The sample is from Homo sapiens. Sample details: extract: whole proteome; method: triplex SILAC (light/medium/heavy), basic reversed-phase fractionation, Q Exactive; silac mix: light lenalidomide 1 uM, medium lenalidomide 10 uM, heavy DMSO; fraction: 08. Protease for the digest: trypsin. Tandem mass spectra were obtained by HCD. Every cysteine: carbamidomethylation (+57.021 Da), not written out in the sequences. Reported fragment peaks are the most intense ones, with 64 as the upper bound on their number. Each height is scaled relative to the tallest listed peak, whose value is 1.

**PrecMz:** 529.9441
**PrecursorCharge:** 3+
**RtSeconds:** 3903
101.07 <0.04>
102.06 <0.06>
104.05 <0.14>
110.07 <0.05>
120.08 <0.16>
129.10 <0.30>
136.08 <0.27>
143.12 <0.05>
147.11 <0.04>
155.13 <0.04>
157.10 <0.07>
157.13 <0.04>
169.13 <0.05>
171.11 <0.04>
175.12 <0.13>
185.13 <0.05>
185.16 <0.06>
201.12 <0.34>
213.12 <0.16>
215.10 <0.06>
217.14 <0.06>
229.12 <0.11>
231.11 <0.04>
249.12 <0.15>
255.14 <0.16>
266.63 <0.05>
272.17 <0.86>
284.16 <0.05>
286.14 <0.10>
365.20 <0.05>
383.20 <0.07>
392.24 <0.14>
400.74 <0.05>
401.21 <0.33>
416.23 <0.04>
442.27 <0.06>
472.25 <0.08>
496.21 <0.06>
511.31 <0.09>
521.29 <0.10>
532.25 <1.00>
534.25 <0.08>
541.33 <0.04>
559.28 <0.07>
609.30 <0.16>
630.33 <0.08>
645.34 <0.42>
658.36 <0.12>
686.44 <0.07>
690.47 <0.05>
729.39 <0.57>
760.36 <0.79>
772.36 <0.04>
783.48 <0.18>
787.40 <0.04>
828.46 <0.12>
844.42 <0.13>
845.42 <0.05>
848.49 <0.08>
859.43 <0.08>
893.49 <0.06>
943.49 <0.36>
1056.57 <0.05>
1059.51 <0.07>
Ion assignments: immonium E at 102.06; immonium M at 104.05; a2+ at 129.10; internal-AV-CO at 143.12; b2+ at 157.10; internal-AV at 171.11; y1+ at 175.12; internal-DL-CO at 201.12; internal-VD at 215.10; internal-DL at 229.12; y2-NH3+ at 255.14; y4++ at 266.63; y2+ at 272.17; internal-AVD at 286.14; b7++ at 365.20; y3-H2O+ at 383.20; y3+ at 401.21; b4+ at 416.23; internal-KLEA at 442.27; b9++ at 472.25; b5-H2O+ at 511.31; y4+ at 532.25; y5+ at 645.34; b6+ at 658.36; b7+ at 729.39; y6+ at 760.36; b8+ at 828.46; y7+ at 859.43; b9+ at 943.49; b10+ at 1056.57; y9+ at 1059.51
Best hit: VGMKLEAVDLMEPR (very strong)
Chemical formula: C68H118N18O21S2
Mass error: -3.5 ppm
Bonds covered: 11 of 13